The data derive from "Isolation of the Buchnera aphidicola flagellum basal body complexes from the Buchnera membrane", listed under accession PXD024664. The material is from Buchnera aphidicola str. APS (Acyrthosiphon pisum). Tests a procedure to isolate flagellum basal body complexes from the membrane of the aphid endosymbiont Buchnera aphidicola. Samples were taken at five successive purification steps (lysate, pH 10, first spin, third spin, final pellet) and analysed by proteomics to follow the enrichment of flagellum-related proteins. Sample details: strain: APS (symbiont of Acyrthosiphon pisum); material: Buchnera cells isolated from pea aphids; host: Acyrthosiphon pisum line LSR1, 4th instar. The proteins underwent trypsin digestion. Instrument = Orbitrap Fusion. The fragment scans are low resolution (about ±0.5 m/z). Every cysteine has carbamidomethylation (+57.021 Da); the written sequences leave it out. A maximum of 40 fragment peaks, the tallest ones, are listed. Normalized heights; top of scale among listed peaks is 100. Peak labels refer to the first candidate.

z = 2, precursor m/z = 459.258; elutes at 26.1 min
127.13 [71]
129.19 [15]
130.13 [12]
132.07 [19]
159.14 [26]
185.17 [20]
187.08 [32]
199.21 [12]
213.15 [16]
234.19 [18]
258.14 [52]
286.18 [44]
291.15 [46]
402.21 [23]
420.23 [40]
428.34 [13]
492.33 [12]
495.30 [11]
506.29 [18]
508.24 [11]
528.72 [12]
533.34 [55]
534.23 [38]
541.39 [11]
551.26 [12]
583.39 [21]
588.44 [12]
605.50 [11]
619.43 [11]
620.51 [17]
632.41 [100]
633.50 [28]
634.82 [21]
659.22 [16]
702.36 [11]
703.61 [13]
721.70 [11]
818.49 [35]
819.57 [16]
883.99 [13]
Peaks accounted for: {"234.19": "y2", "291.15": "y3", "420.23": "y4", "533.34": "y5", "632.41": "y6", "818.49": "y7", "286.18": "b2", "129.19": "y1-18", "402.21": "y4-18", "258.14": "a2", "159.14": "imm W", "633.50": "y6 13C", "819.57": "y7 13C"}
Top hit: VWVIEGSK (confidence 0.99)
Intensity explained: 51%
Bond coverage: 6 of 7
Protein match: Large ribosomal subunit protein bL19 (rplS, P57477)
Protein positions: 30-37
Neutral mass: 916.501 Da
Order not shown by the fragments: S7-K8